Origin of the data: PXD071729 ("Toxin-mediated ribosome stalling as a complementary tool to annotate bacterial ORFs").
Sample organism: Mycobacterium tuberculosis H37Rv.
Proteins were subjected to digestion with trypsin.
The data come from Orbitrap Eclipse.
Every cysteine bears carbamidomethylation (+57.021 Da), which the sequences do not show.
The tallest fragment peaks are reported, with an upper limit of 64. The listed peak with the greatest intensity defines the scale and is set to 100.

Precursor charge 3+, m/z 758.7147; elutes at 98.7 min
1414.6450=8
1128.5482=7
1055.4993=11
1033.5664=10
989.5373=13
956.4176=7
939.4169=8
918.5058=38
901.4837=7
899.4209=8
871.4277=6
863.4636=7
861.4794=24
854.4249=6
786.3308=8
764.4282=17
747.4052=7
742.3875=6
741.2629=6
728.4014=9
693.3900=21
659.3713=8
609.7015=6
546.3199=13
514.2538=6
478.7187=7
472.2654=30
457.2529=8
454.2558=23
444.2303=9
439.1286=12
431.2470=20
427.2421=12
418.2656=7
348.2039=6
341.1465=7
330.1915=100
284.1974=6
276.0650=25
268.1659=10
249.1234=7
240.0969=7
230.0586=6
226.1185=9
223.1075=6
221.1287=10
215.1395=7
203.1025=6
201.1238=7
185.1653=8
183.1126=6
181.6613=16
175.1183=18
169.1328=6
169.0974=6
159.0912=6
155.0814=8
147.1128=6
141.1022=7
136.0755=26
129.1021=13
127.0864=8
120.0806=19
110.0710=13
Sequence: CDYPLHLGVTEAGPAFQGTIK 99%
Formula: C102H156N26O31S; Theoretical neutral mass: 2273.1151 Da; Precursor mass error: +3.2 ppm; Explained intensity: 49%; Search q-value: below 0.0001; Protein's organism: Mycobacterium tuberculosis; Observed mass: 2273.122 Da; Order not fixed by the main ion series: C1-D2, P4-H6, T10-E11, G18-I20
Peak identities:
1414.6450=8 "unknown"
1128.5482=7 "unknown"
1055.4993=11 "b9"
1033.5664=10 "unknown"
989.5373=13 "y10"
956.4176=7 "b8"
939.4169=8 "unknown"
918.5058=38 "y9"
901.4837=7 "y9-NH3"
899.4209=8 "b7"
871.4277=6 "unknown"
863.4636=7 "unknown"
861.4794=24 "y8"
854.4249=6 "unknown"
786.3308=8 "b6"
764.4282=17 "y7"
747.4052=7 "y7-NH3"
742.3875=6 "unknown"
741.2629=6 "unknown"
728.4014=9 "unknown"
693.3900=21 "y6"
659.3713=8 "unknown"
609.7015=6 "unknown"
546.3199=13 "y5"
514.2538=6 "unknown"
478.7187=7 "b8^2+"
472.2654=30 "unknown"
457.2529=8 "unknown"
454.2558=23 "unknown"
444.2303=9 "unknown"
439.1286=12 "b3"
431.2470=20 "y8^2+"
427.2421=12 "unknown"
418.2656=7 "y4"
348.2039=6 "internal PLH"
341.1465=7 "unknown"
330.1915=100 "unknown"
284.1974=6 "unknown"
276.0650=25 "b2"
268.1659=10 "unknown"
249.1234=7 "unknown"
240.0969=7 "unknown"
230.0586=6 "unknown"
226.1185=9 "internal AGP"
223.1075=6 "unknown"
221.1287=10 "unknown"
215.1395=7 "internal TI"
203.1025=6 "unknown"
201.1238=7 "y4-NH3^2+"
185.1653=8 "unknown"
183.1126=6 "unknown"
181.6613=16 "unknown"
175.1183=18 "unknown"
169.1328=6 "unknown"
169.0974=6 "internal PA"
159.0912=6 "unknown"
155.0814=8 "internal GP"
147.1128=6 "y1"
141.1022=7 "internal PA-CO"
136.0755=26 "imm. Y"
129.1021=13 "y1-H2O"
127.0864=8 "internal GP-CO"
120.0806=19 "imm. F"
110.0710=13 "imm. H"